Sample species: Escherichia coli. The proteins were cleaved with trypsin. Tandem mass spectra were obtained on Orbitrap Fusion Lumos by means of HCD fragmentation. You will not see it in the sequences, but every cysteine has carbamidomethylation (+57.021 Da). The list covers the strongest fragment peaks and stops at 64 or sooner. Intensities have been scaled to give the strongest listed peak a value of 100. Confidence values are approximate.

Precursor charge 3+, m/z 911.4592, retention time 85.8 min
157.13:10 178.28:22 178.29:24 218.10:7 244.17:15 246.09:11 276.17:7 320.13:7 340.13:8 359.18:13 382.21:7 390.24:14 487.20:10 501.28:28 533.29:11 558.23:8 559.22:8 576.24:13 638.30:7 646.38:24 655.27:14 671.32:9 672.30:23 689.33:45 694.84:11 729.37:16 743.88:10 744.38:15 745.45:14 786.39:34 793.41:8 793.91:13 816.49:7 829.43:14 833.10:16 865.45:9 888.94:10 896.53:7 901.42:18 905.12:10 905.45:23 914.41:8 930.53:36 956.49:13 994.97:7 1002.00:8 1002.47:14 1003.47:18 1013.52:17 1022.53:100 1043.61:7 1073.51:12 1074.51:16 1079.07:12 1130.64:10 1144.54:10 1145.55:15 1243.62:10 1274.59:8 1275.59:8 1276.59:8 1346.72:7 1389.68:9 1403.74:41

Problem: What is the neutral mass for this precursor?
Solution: 2731.356 Da, obtained as 3 × (m/z − 1.00728).

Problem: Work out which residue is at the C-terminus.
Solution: Residue: lysine (K).

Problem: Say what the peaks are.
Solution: b3-H2O at 340.13, internal-PAVN at 382.21, y4 at 390.24, b4-H2O at 487.20, y5 at 533.29, b5-H2O at 558.23, b5-NH3 at 559.22, b5 at 576.24, y6 at 646.38, b6-H2O at 671.32, b6-NH3 at 672.30, b6 at 689.33, y7 at 745.45, y8 at 816.49, y17²⁺ at 888.94, parent-H2O³⁺ at 905.45, y9 at 930.53, b9 at 956.49, y20-H2O²⁺ at 1013.52, y20²⁺ at 1022.53, y10 at 1043.61, y21²⁺ at 1079.07, y11 at 1130.64, y13 at 1346.72, y14 at 1403.74

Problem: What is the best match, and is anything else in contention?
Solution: ENNFALPAVNCVGTDSINAVLE(me)TAAK - fairly confident, 90%

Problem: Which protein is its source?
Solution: Fructose-bisphosphate aldolase class 2 (fbaA, P0AB72), residues 27 to 52.

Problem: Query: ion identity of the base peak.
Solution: The m/z 1022.53 peak is y20²⁺, meaning the last 20 residues (PAVNCVGTDSINAVLETAAK), charge 2+.